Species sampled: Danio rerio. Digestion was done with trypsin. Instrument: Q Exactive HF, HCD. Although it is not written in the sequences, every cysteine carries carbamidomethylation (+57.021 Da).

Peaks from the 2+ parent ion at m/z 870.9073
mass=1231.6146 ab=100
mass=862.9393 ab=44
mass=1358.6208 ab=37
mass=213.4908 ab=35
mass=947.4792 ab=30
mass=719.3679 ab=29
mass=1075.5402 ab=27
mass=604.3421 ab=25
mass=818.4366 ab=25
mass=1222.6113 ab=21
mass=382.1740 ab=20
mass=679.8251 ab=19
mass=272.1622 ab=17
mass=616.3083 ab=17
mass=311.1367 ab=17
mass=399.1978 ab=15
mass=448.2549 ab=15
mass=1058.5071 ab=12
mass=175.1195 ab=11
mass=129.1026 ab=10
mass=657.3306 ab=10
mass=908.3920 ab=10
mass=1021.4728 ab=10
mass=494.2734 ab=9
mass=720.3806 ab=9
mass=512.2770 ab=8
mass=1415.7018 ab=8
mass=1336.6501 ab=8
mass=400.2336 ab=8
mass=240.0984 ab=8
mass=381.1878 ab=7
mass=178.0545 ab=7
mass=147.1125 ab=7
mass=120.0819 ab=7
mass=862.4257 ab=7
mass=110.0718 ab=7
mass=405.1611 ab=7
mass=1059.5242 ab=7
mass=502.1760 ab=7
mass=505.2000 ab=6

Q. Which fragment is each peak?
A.
175.1195  y1+ +R
448.2549  y4+ +ATT
604.3421  y6+ +GV
719.3679  y7+ +D
818.4366  y8+ +V
947.4792  y9+ +E
1075.5402  y10+ +Q
1222.6113  y11+ +F
1336.6501  y12+ +N
405.1611  b4+
1058.5071  y10-NH3+
502.1760  b5-NH3+
272.1622  internal VAT
120.0819  immonium F

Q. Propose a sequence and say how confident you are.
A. TSDTNFQEVDGVATTR [almost certain, 99%]

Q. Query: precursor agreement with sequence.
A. The error is +2.2 ppm, given a calculated m/z of 870.9054.

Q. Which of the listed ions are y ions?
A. y1, y4, y6, y7, y8, y9, y10, y11 and y12.